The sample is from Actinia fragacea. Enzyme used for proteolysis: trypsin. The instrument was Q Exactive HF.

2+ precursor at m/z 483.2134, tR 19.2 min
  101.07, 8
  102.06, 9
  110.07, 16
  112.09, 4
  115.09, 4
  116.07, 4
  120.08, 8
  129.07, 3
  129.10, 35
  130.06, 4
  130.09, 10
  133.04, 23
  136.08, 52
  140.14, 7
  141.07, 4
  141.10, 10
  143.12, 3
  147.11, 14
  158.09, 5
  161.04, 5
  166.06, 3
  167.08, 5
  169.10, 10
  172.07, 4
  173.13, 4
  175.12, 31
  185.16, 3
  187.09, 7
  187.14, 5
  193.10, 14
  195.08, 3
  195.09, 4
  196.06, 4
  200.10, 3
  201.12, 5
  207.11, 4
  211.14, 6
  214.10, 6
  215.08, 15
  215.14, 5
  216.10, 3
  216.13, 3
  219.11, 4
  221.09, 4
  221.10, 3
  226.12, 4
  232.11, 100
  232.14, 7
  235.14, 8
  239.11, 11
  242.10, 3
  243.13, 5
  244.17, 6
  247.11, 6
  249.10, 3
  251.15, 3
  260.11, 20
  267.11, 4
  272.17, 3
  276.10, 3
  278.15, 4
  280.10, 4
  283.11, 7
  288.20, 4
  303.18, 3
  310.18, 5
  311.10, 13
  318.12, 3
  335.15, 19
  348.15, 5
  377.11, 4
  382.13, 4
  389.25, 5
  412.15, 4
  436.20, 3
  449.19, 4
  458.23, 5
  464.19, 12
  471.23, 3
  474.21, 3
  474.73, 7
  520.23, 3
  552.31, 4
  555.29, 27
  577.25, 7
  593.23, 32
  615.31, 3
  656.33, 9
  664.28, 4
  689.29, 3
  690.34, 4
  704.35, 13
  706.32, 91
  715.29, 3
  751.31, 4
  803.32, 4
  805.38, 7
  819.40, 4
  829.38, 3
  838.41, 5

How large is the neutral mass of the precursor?
A neutral mass of 964.412 Da follows from (m/z − 1.00728) × 2.

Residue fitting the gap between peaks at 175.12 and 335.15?
Gap 160.03: cysteine (C) with carbamidomethylation, residue mass 160.03.

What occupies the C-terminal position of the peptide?
Arginine (R)

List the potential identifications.
- C(+57.02)VLEEC(+57.02)R 99%

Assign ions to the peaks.
- 175.12: y1
- 335.15: y2
- 464.19: y3
- 593.23: y4
- 706.32: y5
- 805.38: y6
- 260.11: b2
- 158.09: y1-NH3
- 318.12: y2-NH3
- 689.29: y5-NH3
- 242.10: b2-H2O
- 133.04: a1
- 232.11: a2
- 474.21: parent-H2O^2+
- 102.06: immonium E
- 112.09: immonium R-NH3

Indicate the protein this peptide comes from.
V-type proton ATPase subunit E-like (LOC116298582, A0A6P8IBP6, Actinia tenebrosa), residues 93 to 99.

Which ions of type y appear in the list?
y1, y2, y3, y4, y5 and y6.

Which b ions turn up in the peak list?
b2.

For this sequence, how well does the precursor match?
Error +1.7 ppm vs. calculated m/z 483.2126.